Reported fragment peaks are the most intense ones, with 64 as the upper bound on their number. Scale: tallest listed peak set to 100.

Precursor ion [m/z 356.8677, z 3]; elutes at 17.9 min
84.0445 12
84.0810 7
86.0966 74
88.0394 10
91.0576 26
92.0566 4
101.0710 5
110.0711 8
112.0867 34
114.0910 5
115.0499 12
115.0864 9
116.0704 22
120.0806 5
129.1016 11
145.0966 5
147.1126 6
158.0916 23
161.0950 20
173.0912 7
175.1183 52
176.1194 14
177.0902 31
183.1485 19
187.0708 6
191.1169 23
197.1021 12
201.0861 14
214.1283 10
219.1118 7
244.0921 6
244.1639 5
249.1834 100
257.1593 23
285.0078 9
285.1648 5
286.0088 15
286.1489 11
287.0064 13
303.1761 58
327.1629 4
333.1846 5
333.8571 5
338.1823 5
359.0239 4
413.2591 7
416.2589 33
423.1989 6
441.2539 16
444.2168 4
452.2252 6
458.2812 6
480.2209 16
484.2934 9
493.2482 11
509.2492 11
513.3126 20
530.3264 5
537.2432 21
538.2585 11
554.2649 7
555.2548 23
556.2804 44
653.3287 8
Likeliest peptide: GRLGGDPIQR [99%]
Modified residues: none
Chemical formula: C44H77N17O14
Theoretical neutral mass: 1067.5836 Da
Mass error: -2.2 ppm
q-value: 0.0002
Protein: inorganic diphosphatase (ppa, A0A0K2GBL8)
Location: 2-11
Protein's organism: Nitrospira moscoviensis
Order not shown by the fragments: G1-R2, L3-G5
Peak identities: 84.0445 [imm Q-NH3], 86.0966 [imm L/I], 88.0394 [imm D], 101.0710 [imm Q], 112.0867 [imm R-NH3], 158.0916 [y1-NH3], 175.1183 [y1], 176.1194 [y1 M+1], 197.1021 [b2-NH3], 214.1283 [b2], 257.1593 [y4++], 285.1648 [y2-H2O], 286.1489 [y2-NH3], 303.1761 [y2], 413.2591 [a5], 416.2589 [y3], 441.2539 [b5], 513.3126 [y4], 556.2804 [b6], 653.3287 [b7]

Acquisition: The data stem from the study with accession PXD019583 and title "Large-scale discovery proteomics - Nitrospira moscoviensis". The sample was sourced from Nitrospira moscoviensis. Recorded for this sample: run type: fraction series; strain: M-1; genome: NZ_CP011801.1; material: cells; medium: NOB mineral salts medium with nitrite; setting: membrane bioreactor, steady state; extract: soluble protein fraction, high pH reversed-phase fractionated; fraction: high pH fraction 2. The protease used was trypsin. These spectra were measured on Q Exactive.